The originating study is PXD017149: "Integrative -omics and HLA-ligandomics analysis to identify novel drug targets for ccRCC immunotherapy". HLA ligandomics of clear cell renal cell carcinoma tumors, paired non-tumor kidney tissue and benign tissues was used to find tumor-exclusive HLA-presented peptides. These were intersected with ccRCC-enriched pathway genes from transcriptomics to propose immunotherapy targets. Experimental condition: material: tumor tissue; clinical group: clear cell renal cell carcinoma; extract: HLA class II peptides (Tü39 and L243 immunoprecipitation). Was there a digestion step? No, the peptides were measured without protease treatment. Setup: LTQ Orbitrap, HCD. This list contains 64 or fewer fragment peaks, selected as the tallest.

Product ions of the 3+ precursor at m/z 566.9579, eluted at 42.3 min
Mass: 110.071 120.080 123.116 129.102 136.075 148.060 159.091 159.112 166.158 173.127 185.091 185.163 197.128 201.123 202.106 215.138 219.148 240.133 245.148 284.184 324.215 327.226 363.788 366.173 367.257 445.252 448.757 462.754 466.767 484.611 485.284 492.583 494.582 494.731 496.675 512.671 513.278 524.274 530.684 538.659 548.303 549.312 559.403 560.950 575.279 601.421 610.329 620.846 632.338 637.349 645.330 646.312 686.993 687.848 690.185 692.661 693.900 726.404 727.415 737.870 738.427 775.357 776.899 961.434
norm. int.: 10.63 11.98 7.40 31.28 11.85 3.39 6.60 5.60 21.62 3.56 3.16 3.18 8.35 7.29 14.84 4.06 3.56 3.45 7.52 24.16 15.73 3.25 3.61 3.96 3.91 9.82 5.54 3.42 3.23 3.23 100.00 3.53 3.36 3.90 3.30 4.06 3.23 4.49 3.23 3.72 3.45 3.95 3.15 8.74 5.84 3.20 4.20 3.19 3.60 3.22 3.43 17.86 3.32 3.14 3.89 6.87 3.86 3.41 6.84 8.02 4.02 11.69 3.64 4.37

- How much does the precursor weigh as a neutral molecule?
  The neutral mass is 1697.852 Da, from (m/z − 1.00728) × 3.

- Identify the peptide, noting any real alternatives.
    [Gln->pyro-Glu]-QITQRKWEAAREAE, high, 99%

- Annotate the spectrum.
    148.060 y1
  159.091 Imm-W
  197.128 a2
  462.754 b7²⁺
  560.950 parent-H2O³⁺
  575.279 y5
  610.329 b5
  646.312 y6
  737.870 y12²⁺
  738.427 b6
  775.357 y7
  961.434 y8

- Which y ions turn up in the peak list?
  y1, y5, y6, y7, y8 and y12.

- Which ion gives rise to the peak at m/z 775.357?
  What appears at m/z 775.357 is y7, namely the last 7 residues (EAAREAE), charge 1+.

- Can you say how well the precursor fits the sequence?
  From the calculated m/z, 566.9568, an error of +2.0 ppm follows.